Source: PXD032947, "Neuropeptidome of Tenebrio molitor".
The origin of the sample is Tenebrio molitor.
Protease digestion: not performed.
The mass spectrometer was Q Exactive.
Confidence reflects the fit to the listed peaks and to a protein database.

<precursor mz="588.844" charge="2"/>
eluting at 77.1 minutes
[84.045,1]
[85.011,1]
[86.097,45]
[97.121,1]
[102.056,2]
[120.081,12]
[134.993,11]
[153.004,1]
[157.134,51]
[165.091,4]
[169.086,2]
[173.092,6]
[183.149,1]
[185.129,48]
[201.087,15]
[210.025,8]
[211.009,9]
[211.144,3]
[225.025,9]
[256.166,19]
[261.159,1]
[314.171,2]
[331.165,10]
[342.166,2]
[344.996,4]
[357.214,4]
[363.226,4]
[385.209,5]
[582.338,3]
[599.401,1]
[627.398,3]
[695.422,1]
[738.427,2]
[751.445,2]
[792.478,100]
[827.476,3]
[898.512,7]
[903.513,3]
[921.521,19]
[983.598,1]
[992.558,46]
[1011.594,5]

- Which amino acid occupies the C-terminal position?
  Phenylalanine, F.

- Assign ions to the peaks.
  Imm-E-H2O	84.05
Imm-L/I	86.10
Imm-E	102.06
Imm-F	120.08
a2	157.13
int(AE-CO)	173.09
int(PI-CO)	183.15
b2	185.13
int(AE)	201.09
int(PI)	211.14
b3	256.17
y2-H2O	261.16
int(LAE)	314.17
a4	357.21
b4	385.21
y4	582.34
int(PIRFL)	627.40
y5	695.42
b7	751.45
y6	792.48
b8	898.51
y7-H2O	903.51
y7	921.52
a9	983.60
y8	992.56
b9	1011.59

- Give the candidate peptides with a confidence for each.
  ALAEPIRFLF (99%)

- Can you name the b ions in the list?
  b2, b3, b4, b7, b8 and b9.